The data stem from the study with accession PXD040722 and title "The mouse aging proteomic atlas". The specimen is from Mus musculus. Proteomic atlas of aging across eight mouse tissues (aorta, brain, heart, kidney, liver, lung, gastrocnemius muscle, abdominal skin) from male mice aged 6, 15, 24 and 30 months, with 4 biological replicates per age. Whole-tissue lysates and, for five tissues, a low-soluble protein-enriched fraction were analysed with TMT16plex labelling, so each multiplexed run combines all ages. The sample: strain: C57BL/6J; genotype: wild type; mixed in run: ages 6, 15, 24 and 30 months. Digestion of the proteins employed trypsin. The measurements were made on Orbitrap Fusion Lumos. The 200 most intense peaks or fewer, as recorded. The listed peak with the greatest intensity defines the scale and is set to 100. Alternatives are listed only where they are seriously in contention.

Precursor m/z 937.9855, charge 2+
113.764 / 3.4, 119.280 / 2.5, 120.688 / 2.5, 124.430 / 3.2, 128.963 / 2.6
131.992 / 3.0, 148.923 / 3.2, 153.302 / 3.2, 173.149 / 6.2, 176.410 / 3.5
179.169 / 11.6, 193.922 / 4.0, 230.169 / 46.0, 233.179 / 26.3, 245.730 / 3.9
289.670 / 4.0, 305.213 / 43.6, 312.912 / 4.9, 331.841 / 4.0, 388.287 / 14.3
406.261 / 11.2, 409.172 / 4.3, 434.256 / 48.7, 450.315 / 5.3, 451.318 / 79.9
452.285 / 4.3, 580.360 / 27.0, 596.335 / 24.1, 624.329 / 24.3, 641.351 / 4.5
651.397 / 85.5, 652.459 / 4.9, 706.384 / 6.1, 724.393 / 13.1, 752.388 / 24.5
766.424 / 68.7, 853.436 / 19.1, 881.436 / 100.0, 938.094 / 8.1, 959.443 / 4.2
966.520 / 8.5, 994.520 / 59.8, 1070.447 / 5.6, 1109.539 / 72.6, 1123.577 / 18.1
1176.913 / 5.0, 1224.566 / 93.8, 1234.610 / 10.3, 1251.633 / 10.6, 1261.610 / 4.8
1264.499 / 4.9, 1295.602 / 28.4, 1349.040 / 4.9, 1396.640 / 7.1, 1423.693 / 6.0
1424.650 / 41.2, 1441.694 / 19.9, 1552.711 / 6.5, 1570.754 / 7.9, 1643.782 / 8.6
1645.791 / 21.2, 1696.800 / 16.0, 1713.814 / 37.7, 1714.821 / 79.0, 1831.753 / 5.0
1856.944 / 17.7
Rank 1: [TMTpro]-EW[Trp->Kynurenin]QELDDAEK[TMTpro] [high, 90%]
Molecular formula: C69[13C]14H129N15[15N]4O29
Share of listed intensity explained: 67%
Backbone bonds with an ion: 9 of 9
Species: Mus musculus
Residues the ladder does not order: none
Assignments: y1 = 451.32, y2 = 580.36, y3 = 651.40, y4 = 766.42, y7 = 1123.58, y8 = 1251.63, b1 = 434.26, b2 = 624.33, b3 = 752.39, b4 = 881.44, b5 = 994.52, b6 = 1109.54, b7 = 1224.57, b8 = 1295.60, b9 = 1424.65, y8-NH3 = 1234.61, y9-H2O = 1423.69, a1 = 406.26, a2 = 596.34, a3 = 724.39, a4 = 853.44, a5 = 966.52, intact tag = 305.21